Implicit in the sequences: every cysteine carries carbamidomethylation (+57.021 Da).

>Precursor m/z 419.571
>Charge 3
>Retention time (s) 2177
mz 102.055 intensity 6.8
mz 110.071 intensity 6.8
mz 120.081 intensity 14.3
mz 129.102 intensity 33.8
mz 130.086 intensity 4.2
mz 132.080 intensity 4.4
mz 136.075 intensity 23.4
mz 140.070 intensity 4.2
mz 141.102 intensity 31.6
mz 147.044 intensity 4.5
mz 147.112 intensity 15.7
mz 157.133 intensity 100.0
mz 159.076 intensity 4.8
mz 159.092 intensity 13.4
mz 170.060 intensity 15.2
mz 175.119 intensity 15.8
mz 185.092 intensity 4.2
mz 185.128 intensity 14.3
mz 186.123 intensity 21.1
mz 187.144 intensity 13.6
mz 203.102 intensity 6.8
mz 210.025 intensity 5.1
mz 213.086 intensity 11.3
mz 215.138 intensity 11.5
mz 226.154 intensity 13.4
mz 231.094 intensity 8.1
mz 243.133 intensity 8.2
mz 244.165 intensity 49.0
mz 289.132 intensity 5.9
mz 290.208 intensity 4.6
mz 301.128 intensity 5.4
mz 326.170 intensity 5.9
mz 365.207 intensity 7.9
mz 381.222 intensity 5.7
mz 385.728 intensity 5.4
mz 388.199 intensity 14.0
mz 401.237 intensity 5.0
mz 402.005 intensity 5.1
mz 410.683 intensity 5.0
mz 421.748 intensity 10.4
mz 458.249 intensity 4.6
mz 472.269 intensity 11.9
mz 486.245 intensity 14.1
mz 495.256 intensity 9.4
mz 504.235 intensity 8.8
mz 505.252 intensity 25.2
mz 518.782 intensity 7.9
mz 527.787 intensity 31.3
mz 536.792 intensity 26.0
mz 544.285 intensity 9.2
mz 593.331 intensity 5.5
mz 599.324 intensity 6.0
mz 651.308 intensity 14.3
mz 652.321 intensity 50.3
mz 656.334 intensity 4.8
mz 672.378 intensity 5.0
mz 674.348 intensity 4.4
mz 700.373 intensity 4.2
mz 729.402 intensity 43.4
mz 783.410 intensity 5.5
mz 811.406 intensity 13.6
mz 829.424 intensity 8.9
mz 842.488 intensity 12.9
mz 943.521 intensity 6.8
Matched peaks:
| m/z | ion |
|---|---|
| 147.112 | y(1) |
| 244.165 | y(2) |
| 381.222 | y(3) |
| 544.285 | y(4) |
| 672.378 | y(5) |
| 729.402 | y(6) |
| 365.207 | y(6)²⁺ |
| 842.488 | y(7) |
| 421.748 | y(7)²⁺ |
| 943.521 | y(8) |
| 472.269 | y(8)²⁺ |
| 536.792 | y(9)²⁺ |
| 593.331 | y(10)²⁺ |
| 185.128 | b(2) |
| 129.102 | y(1)-H2O |
| 130.086 | y(1)-NH3 |
| 226.154 | y(2)-H2O |
| 527.787 | y(9)-H2O²⁺ |
| 157.133 | a(2) |
| 186.123 | int. GK |
| 187.144 | int. TI-CO |
| 203.102 | int. ET-CO |
| 213.086 | int. ET-H2O |
| 215.138 | int. TI |
| 231.094 | int. ET |
| 243.133 | int. IE |
| 301.128 | int. YH |
| 486.245 | int. GKYH |
| 102.055 | E immonium |
| 110.071 | H immonium |
| 136.075 | Y immonium |
Top hit: AIETIGKYHPK
Confidence: 99%
Modifications: none; Chemical formula: C58H93N15O16; Theoretical neutral mass: 1255.6925 Da; Matched intensity: 62%; Backbone bonds with an ion: 10 of 10; Protein match: Small ribosomal subunit protein bS16 (rpsP, A0A9R0NTQ6); Residues: 33-43; Species: Amycolatopsis mediterranei

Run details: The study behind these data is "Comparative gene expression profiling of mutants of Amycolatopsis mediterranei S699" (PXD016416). The sample was taken from Amycolatopsis mediterranei S699. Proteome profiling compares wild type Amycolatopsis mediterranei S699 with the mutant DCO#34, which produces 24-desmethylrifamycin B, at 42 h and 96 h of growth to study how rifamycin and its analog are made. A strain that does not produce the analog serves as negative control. Recorded for this sample: material: cells. Digestion was done with trypsin. The mass spectrometer was Q Exactive.